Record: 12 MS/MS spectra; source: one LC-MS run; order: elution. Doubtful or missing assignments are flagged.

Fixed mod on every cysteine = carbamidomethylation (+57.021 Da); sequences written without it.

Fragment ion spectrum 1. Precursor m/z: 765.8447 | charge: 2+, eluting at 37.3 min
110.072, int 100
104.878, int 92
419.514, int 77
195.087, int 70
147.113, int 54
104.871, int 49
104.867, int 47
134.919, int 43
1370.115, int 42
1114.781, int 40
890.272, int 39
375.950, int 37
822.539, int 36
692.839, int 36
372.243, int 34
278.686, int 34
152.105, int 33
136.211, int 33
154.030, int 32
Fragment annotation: {"110.07": "imm. H", "195.09": "b2+", "147.11": "y1+"}
Best candidate: HGM[Oxidation]ATLDAQDEAQK (confidence 60%)

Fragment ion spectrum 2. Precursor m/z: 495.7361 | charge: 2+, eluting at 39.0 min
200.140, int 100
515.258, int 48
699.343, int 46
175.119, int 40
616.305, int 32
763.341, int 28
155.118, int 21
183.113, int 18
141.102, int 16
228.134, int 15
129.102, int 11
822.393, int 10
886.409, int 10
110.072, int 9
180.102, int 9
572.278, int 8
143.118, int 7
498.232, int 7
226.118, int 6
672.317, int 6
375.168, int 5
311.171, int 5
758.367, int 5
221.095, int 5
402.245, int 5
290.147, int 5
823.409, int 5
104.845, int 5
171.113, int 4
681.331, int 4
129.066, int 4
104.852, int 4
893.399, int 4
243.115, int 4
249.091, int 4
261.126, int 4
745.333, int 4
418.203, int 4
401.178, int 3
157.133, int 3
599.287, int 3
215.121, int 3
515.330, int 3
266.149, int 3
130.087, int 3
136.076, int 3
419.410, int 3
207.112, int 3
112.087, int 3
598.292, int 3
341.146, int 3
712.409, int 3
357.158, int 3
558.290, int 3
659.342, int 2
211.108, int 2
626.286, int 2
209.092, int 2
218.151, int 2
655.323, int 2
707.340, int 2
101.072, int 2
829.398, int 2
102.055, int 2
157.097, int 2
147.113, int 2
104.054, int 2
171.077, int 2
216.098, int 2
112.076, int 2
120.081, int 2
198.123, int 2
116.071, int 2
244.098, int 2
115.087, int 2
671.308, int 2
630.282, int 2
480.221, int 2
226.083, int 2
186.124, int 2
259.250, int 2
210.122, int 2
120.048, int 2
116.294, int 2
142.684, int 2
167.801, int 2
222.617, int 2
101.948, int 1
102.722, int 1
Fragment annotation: {"200.14": "a2+", "515.26": "y4+", "699.34": "y6-CH4SO+", "175.12": "y1+", "616.31": "y5+", "763.34": "y6+", "228.13": "b2+", "498.23": "y4-NH3+", "226.12": "int PQ", "375.17": "b3+", "311.17": "b3-CH4SO+", "221.10": "int M[Oxidation]T-CO", "290.15": "y2+", "249.09": "int M[Oxidation]T", "261.13": "int IM[Oxidation]", "745.33": "y6-H2O+", "418.20": "y3+", "401.18": "y3-NH3+", "112.09": "imm. R-NH3", "598.29": "y5-H2O+", "341.15": "int PQD", "357.16": "b3-H2O+", "211.11": "b2-NH3+", "101.07": "imm. Q", "104.05": "imm. M", "198.12": "int PQ-CO", "210.12": "b2-H2O+"}
Best candidate: NIM[Oxidation]TPQDR (confidence 99%)

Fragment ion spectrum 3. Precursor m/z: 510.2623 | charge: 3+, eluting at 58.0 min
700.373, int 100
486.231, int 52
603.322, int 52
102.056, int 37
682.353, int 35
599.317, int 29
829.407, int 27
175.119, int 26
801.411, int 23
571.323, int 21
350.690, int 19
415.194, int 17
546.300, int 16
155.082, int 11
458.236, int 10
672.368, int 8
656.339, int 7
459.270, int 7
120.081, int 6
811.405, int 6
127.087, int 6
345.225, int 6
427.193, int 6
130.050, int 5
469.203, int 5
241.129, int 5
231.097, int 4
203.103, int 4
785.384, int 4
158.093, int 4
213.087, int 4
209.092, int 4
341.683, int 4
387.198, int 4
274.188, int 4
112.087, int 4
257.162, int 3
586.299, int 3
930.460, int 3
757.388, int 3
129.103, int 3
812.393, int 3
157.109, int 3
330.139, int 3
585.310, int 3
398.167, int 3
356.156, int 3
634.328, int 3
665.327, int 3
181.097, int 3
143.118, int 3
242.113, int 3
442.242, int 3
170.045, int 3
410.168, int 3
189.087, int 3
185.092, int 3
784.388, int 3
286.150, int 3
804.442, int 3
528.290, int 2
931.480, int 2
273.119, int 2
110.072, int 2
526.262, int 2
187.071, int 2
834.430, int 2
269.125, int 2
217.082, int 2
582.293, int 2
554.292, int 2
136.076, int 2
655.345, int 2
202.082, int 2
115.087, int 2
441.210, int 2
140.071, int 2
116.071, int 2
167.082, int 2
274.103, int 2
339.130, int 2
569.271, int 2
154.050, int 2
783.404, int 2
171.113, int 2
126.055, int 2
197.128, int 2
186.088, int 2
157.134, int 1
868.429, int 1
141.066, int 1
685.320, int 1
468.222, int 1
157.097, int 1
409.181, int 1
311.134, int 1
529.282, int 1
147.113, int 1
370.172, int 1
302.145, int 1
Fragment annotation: {"486.23": "b4+", "603.32": "y6+", "102.06": "imm. E", "682.35": "b6-H2O+", "599.32": "b5+", "829.41": "b7+", "175.12": "y1+", "801.41": "a7+", "571.32": "a5+", "415.19": "b3+", "546.30": "y5+", "155.08": "int PG", "458.24": "a4+", "459.27": "y4+", "127.09": "int PG-CO", "345.23": "y3+", "427.19": "int PGSNA", "469.20": "b4-NH3+", "231.10": "int TE", "203.10": "int TE-CO", "158.09": "y1-NH3+", "213.09": "int TE-H2O", "341.68": "b6-H2O++", "387.20": "a3+", "274.19": "y2+", "112.09": "imm. R-NH3", "257.16": "y2-NH3+", "586.30": "y6-NH3+", "930.46": "y9+", "157.11": "y1-H2O+", "330.14": "int GSNA", "585.31": "y6-H2O+", "398.17": "b3-NH3+", "356.16": "int PGSN", "143.12": "int AV-CO", "242.11": "int PGS", "442.24": "y4-NH3+", "286.15": "b2+", "528.29": "y5-H2O+", "273.12": "int SNA", "526.26": "int PGSNAV", "269.13": "b2-NH3+", "582.29": "b5-NH3+", "202.08": "int SN", "171.11": "int AV", "186.09": "int NA", "468.22": "b4-H2O+"}
Best candidate: REEAITEPGSNAVR (confidence 95%)

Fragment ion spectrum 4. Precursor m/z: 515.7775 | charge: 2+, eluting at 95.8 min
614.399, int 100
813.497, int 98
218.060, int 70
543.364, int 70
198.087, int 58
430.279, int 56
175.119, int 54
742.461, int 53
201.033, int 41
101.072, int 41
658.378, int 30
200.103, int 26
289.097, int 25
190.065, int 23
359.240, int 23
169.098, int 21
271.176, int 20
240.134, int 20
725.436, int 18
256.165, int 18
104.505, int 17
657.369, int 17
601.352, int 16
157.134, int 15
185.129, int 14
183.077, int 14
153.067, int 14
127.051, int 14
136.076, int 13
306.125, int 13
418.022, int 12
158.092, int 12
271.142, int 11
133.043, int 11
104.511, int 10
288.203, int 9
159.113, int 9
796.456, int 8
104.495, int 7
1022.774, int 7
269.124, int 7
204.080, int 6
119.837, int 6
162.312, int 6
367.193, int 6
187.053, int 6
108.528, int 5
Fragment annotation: {"614.40": "y6+", "813.50": "y8+", "218.06": "b2+", "543.36": "y5+", "430.28": "y4+", "175.12": "y1+", "742.46": "y7+", "101.07": "imm. Q", "200.10": "int AQ", "289.10": "b3+", "190.07": "a2+", "359.24": "y3+", "271.18": "y2-NH3+", "725.44": "y7-NH3+", "256.17": "int ALA", "157.13": "int AL-CO", "185.13": "int AL", "158.09": "y1-NH3+", "271.14": "int AQA", "133.04": "imm. C(cam)", "288.20": "y2+"}
Best candidate: GCAQALAALR (confidence 99%)

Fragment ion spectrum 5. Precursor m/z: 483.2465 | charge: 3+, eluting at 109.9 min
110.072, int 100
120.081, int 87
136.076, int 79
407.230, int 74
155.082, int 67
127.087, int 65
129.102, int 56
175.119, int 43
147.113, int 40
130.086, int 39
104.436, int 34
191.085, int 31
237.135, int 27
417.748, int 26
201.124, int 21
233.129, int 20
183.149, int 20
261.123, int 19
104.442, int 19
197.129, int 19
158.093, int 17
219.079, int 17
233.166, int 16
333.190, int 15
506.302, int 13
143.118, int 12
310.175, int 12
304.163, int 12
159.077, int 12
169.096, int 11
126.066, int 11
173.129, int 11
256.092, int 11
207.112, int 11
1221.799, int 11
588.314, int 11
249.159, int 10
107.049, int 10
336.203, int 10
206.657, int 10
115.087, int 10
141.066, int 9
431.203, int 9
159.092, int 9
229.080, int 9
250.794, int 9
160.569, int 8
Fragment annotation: {"110.07": "imm. H", "136.08": "imm. Y", "407.23": "y3+", "155.08": "b2-CH4SO+", "129.10": "y1-H2O+", "147.11": "y1+", "130.09": "y1-NH3+", "191.09": "a2+", "219.08": "b2+", "506.30": "y4+", "310.18": "y2+", "336.20": "int VHV"}
Best candidate: M[Oxidation]ATGTDIVHVPYK (confidence 90%)

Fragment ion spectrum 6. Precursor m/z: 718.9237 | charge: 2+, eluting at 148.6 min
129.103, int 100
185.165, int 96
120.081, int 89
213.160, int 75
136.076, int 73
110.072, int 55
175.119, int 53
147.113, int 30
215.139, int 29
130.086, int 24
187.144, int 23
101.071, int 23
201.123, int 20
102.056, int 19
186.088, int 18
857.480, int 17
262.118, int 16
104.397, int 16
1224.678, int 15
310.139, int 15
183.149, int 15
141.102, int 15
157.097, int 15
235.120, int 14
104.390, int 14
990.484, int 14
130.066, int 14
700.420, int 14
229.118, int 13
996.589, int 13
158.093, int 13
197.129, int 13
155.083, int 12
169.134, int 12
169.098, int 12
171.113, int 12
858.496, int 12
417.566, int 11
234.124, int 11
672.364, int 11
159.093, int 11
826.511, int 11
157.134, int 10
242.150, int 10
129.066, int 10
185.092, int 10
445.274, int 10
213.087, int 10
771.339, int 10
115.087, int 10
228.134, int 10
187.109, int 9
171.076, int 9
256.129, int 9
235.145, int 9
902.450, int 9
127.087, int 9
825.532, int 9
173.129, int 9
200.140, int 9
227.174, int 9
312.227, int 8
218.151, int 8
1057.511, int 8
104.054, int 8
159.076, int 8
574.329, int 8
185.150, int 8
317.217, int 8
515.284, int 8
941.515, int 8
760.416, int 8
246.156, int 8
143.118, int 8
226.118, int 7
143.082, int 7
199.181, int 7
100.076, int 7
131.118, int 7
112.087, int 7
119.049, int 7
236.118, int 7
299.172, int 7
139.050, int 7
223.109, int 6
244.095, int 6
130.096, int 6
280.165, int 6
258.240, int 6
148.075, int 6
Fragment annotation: {"129.10": "y1-H2O+", "185.17": "a2+", "213.16": "b2+", "147.11": "y1+", "130.09": "y1-NH3+", "101.07": "imm. Q", "201.12": "y2-NH3+", "102.06": "imm. E", "1224.68": "y12+", "996.59": "y10+", "445.27": "y4+", "825.53": "y8+", "200.14": "y2-H2O+", "312.23": "b3+", "218.15": "y2+", "317.22": "y3+", "299.17": "int AVQ"}
Best candidate: VIVENGPLAVQVAK (confidence 99%)

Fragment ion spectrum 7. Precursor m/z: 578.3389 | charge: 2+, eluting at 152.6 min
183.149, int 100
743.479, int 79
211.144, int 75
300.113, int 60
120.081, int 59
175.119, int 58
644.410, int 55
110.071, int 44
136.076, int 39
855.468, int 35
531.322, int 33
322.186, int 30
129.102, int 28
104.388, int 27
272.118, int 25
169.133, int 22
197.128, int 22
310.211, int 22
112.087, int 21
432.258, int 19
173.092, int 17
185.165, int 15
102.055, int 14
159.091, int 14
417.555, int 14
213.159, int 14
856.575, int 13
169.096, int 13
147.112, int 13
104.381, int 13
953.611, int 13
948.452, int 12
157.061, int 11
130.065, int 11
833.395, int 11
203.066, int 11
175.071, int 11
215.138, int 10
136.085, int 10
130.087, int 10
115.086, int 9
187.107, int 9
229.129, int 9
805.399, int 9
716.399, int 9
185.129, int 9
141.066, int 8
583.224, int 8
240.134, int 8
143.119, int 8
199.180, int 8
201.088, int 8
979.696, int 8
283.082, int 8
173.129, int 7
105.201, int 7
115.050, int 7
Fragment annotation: {"743.48": "y7+", "300.11": "b3+", "175.12": "y1+", "644.41": "y6+", "531.32": "y5+", "310.21": "int PIV", "112.09": "imm. R-NH3", "432.26": "y4+", "856.58": "y8+", "953.61": "y9+", "203.07": "b2+", "175.07": "a2+", "229.13": "y2-NH3+"}
Best candidate: SDPIVIVSVAR (confidence 99%)

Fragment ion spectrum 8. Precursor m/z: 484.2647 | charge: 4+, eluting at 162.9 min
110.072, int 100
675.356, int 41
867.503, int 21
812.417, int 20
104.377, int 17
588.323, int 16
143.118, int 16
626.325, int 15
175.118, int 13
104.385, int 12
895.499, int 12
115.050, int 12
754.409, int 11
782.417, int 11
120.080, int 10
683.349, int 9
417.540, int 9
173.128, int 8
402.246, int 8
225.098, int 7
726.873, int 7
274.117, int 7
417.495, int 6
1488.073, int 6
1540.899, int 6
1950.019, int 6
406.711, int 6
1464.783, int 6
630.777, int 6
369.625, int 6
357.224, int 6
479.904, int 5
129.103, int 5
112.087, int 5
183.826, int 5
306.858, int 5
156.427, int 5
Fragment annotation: {"110.07": "imm. H", "675.36": "y5+", "812.42": "y6+", "588.32": "y4+", "175.12": "y1+", "115.05": "b2+", "402.25": "y3+", "225.10": "int HS", "274.12": "int SW", "406.71": "y6++", "357.22": "int SLR", "112.09": "imm. R-NH3"}
Best candidate: GGISLRPGDGVIHSWLNR (confidence 90%)

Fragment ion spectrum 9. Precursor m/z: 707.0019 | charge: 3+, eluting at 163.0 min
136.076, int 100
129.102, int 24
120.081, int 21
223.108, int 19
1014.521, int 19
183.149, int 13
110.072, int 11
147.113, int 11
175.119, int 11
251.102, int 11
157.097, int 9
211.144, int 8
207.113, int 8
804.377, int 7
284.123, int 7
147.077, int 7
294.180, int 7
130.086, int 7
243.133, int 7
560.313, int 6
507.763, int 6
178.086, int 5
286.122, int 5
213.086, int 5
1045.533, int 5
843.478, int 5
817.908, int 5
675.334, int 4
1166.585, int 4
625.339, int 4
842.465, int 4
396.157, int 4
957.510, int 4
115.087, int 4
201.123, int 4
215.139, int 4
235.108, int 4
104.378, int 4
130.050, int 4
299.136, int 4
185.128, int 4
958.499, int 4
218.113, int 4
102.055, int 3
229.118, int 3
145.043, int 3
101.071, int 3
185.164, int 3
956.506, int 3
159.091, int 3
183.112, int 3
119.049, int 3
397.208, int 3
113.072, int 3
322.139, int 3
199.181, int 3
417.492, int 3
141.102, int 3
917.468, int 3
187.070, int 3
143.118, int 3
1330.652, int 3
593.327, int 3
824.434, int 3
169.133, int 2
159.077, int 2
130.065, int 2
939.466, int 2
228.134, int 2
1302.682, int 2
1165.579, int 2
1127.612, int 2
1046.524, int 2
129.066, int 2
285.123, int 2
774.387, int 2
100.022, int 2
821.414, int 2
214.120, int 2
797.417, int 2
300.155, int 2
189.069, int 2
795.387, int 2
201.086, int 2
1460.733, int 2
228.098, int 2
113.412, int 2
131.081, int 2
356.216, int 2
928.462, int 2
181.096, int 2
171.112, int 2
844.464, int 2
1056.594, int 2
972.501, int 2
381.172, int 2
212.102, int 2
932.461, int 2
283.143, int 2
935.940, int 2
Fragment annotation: {"136.08": "imm. Y", "129.10": "y1-H2O+", "120.08": "imm. F", "223.11": "a2+", "110.07": "imm. H", "147.11": "y1+", "251.10": "b2+", "294.18": "y2+", "130.09": "y1-NH3+", "1045.53": "y9+", "817.91": "y16++", "396.16": "b3-H2O+", "958.50": "y8+", "102.06": "imm. E", "322.14": "int SYA", "593.33": "y5+", "1302.68": "y12+", "774.39": "y15++", "300.16": "int GEL", "1460.73": "y14+"}
Best candidate: YSYASSGTGSISHLDGELFK (confidence 99%)

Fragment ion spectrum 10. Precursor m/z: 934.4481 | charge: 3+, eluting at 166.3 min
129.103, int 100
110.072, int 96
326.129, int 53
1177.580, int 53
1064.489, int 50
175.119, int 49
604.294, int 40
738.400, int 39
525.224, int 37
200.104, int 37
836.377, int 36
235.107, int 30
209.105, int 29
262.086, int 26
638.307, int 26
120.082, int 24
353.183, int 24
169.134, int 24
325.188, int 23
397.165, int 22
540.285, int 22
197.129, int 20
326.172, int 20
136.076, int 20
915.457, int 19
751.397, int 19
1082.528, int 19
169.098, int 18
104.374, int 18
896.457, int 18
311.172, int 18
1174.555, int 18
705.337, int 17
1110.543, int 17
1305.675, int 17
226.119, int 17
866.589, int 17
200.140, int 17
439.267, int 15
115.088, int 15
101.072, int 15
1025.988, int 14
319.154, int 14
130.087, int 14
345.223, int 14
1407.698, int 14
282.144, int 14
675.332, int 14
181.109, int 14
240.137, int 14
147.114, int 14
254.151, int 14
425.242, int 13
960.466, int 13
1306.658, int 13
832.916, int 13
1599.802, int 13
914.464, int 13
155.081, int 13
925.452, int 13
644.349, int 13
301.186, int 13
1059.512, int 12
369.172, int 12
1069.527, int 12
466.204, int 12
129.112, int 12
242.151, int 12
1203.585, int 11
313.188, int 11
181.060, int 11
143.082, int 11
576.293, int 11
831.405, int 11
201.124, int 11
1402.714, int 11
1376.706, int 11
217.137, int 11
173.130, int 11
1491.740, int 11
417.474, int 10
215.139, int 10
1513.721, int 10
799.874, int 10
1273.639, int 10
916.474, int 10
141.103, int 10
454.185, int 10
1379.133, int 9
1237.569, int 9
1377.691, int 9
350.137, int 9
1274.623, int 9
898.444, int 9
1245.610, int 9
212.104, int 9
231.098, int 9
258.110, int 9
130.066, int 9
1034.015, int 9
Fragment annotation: {"110.07": "imm. H", "326.13": "b3+", "1177.58": "y10+", "1064.49": "y9+", "175.12": "y1+", "525.22": "b6+", "200.10": "int AGA", "836.38": "y7+", "638.31": "b7+", "397.17": "b4+", "751.40": "b8+", "1082.53": "y21++", "705.34": "y6+", "1305.68": "y11+", "1025.99": "y20++", "345.22": "y3+", "925.45": "y17++", "369.17": "a4+", "242.15": "int GAL", "313.19": "int AGAL", "576.29": "y5+", "1376.71": "y12+", "1491.74": "y13+", "454.19": "b5+", "258.11": "int ADA"}
Best candidate: MGHAGALISGGADTADAKLEVMEACGIR (confidence 99%)

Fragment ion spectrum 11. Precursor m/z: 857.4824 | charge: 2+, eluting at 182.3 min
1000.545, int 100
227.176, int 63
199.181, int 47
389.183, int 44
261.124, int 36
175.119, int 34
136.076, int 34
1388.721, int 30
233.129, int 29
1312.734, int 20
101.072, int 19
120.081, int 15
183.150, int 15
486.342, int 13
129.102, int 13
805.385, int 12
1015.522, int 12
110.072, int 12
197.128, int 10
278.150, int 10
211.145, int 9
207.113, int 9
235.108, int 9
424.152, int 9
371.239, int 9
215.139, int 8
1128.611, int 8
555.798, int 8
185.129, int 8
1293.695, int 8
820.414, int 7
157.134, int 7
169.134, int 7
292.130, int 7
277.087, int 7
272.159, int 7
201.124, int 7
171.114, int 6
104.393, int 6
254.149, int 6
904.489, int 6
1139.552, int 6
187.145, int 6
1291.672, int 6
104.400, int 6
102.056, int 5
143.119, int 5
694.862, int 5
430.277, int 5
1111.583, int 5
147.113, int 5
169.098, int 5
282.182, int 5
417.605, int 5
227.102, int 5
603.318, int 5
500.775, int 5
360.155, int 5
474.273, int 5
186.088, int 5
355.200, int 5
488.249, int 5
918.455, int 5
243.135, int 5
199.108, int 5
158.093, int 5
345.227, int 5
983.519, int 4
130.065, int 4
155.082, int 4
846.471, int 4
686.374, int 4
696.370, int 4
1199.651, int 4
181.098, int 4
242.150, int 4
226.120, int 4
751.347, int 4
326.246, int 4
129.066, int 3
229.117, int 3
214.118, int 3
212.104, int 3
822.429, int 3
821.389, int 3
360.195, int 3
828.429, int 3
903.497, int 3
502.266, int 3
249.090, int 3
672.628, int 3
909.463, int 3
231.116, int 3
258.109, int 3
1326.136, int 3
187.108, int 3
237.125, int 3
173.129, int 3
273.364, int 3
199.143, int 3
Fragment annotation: {"1000.55": "y10+", "227.18": "b2+", "199.18": "a2+", "389.18": "int PYQ", "175.12": "y1+", "136.08": "imm. Y", "1388.72": "y13+", "101.07": "imm. Q", "486.34": "y4+", "1128.61": "y11+", "555.80": "y11-H2O++", "1291.67": "y12+", "694.86": "y13++", "1111.58": "y11-NH3+", "500.78": "y10++", "488.25": "int VPYQ", "158.09": "y1-NH3+", "983.52": "y10-NH3+", "846.47": "y8+", "326.25": "b3+", "212.10": "int PGG", "360.20": "int VPY", "903.50": "y9+"}
Best candidate: IIVPYQPGGSTDIVVR (confidence 99%)

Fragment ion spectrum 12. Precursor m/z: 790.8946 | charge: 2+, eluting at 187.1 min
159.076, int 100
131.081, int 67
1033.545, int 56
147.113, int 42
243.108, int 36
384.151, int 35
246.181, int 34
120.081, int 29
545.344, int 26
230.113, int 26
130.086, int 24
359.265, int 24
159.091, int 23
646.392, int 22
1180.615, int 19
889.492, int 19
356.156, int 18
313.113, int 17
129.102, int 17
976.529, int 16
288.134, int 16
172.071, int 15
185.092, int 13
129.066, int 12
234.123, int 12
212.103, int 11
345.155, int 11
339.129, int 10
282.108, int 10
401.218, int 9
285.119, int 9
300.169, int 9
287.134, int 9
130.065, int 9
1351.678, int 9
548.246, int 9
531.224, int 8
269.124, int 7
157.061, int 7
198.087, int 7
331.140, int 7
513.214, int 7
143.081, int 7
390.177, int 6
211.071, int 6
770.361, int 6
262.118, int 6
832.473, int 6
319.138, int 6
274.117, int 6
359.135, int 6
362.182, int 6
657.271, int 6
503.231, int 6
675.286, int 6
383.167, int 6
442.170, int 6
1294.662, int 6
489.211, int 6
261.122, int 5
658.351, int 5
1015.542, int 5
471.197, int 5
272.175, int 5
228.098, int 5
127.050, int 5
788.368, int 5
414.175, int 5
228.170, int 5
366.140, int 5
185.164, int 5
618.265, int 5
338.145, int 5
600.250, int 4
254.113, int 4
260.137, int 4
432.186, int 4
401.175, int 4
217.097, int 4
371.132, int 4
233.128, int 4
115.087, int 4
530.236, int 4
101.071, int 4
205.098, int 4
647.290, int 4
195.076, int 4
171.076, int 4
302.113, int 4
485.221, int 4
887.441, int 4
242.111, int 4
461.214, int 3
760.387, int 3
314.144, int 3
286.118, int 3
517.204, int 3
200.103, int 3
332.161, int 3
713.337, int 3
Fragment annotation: {"159.08": "b2+", "131.08": "a2+", "1033.55": "y9+", "147.11": "y1+", "243.11": "int AGN", "384.15": "b5-NH3+", "246.18": "y2+", "120.08": "imm. F", "545.34": "y4+", "230.11": "b3+", "130.09": "y1-NH3+", "359.27": "y3+", "159.09": "imm. W", "646.39": "y5+", "1180.62": "y10+", "889.49": "y7+", "129.10": "y1-H2O+", "976.53": "y8+", "288.13": "int WT", "172.07": "int GN", "129.07": "int AG", "234.12": "int NF-CO", "212.10": "b3-H2O+", "345.16": "int GWT", "401.22": "int TWL", "300.17": "int WL", "287.13": "b4+", "1351.68": "y12+", "548.25": "b6+", "531.22": "b6-NH3+", "269.12": "b4-H2O+", "331.14": "int SGW", "143.08": "int AA", "390.18": "int AGNF", "262.12": "int NF", "832.47": "y6+", "319.14": "int GNF", "383.17": "b5-H2O+", "1294.66": "y11+", "1015.54": "y9-H2O+", "272.18": "int WL-CO", "228.17": "y2-H2O+", "260.14": "int WT-CO", "432.19": "int SGWT", "401.18": "b5+", "115.09": "int AA-CO", "530.24": "b6-H2O+", "101.07": "int AG-CO", "205.10": "int FG", "314.14": "int AAGN", "200.10": "int AAG"}
Best candidate: SAAGNFGSGWTWLVK (confidence 99%)

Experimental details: The sample material stems from Bordetella bronchiseptica. French press lysis; ultracentrifugation into soluble and insoluble fractions; short SDS-PAGE stacking, one gel slice per sample, in-gel trypsin digestion; nanoLC C18 500 mm, 170 min gradient; Q Exactive HCD top-15 DDA. Conditions of this sample: material: cells; medium: Stainer-Scholte medium. Cleaved with trypsin. Recorded on Q Exactive.